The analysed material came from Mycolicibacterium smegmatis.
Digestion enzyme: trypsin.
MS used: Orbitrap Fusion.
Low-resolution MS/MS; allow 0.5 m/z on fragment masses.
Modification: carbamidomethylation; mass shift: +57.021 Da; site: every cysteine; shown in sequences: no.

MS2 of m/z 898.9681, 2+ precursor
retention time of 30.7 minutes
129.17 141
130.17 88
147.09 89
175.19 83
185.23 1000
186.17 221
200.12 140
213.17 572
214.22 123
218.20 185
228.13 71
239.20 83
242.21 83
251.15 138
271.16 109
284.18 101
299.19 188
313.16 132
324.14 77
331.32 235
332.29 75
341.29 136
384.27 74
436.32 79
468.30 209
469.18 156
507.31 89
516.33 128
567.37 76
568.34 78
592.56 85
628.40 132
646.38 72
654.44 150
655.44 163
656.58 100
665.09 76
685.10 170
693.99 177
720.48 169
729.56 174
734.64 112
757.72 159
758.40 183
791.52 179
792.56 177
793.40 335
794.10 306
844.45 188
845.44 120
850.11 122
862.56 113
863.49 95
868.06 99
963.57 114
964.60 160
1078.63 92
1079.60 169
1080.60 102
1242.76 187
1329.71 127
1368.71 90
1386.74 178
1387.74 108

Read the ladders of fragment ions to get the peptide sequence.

From precursor m/z 898.9681 and charge 2+, the neutral mass comes to 1795.922 Da.

We read the y series from the C-terminus, starting from water plus a proton (19.018):
y1 147.09: +128.07 = K/Q
y2 218.20: +71.11 = A
y3 331.32: +113.12 = L/I
y4 468.30: +136.98 = H
y5 567.37: +99.07 = V
y6 654.44: +87.07 = S
y7 791.52: +137.08 = H
y8 862.56: +71.04 = A
y9 963.57: +101.01 = T
y10 1078.63: +115.06 = D
Interval from the last y ion to the full peptide (MH+): 718.30 = a gap that this step does not resolve

b series (read from the N-terminus; start 1.007, a proton):
b2 213.17: +212.16 = a gap that fits D + P, or L/I + V (order open)
b3 284.18: +71.01 = A
b4 341.29: +57.11 = G
b 1329.71: +988.42 = a gap that this step does not resolve

b 341.29 plus y 1078.63 differs from the neutral mass plus two protons by 378.02 = a gap that this step does not resolve

That gives {212.16}AG{378.02}DTAHSVHLA(K/Q); these steps do not settle the rest. I and L are not distinguished.

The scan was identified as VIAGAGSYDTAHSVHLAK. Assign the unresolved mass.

212.16 Da is VI, whose residues add up to 212.152.
378.02 Da is AGSY, whose residues add up to 378.154.
The peptide's calculated mass is 1795.922 Da.

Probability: 99%
Identified fragments:
ion	m/z
a2	185.23
b2	213.17
y3	331.32
y4	468.30
y2	218.20
y7	791.52
y6	654.44
y1-H2O	129.17
y2-H2O	200.12
b4	341.29
a4 or y3-H2O	313.16
b14	1329.71
y9	963.57
y8	862.56
b3	284.18
y10	1078.63
y13-NH3	1368.71
y1	147.09
b4-NH3	324.14
y12²⁺	665.09
y5	567.37
a5	384.27